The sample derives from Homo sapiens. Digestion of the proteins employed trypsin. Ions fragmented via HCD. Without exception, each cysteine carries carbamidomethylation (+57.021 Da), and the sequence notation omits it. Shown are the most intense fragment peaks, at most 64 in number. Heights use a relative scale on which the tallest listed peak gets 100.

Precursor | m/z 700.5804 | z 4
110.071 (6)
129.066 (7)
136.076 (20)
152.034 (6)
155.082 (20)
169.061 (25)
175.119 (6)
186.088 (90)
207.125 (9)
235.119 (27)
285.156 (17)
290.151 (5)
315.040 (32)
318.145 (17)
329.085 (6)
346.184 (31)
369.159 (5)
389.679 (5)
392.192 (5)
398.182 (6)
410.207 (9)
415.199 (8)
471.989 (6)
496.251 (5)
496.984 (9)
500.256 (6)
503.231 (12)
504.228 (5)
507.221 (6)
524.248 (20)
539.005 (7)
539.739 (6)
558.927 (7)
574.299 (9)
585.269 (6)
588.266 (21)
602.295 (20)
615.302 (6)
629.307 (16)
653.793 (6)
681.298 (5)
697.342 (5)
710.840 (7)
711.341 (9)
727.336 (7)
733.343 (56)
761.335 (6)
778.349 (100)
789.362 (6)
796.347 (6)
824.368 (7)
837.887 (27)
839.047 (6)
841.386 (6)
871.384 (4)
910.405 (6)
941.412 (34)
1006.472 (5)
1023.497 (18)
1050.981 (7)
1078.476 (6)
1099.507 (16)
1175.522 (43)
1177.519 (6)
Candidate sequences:
1) GQVPGYPPSQNPGMTLPHYPYGDGNR: very strong
Modifications: none | Precursor error: +1.9 ppm | Matched intensity: 75% | Bond coverage: 13 of 25 | Protein's organism: Homo sapiens | Residues whose order the peaks leave open: G1-Q2, P4-Y6, P8-N11, G13-L16, Y21-D23, G24-N25
Fragment annotation:
110.071	Imm-H
136.076	Imm-Y
155.082	internal-PG
169.061	b2-NH3
175.119	y1
186.088	b2
207.125	internal-PH-CO
235.119	internal-PH
285.156	b3
318.145	internal-PGY
346.184	y3
389.679	y7^2+
398.182	internal-PHY
410.207	internal-PPSQ
415.199	internal-PGYP
500.256	internal-PGMTL
524.248	internal-PPSQN
539.739	y9^2+
558.927	y15^3+
574.299	a6
585.269	b6-NH3
588.266	y10^2+
602.295	b6
681.298	y6
733.343	y20^3+
778.349	y7
789.362	y14^2+
837.887	y15^2+
839.047	y23^3+
941.412	y8
1050.981	y19^2+
1078.476	y9
1099.507	y20^2+
1175.522	y10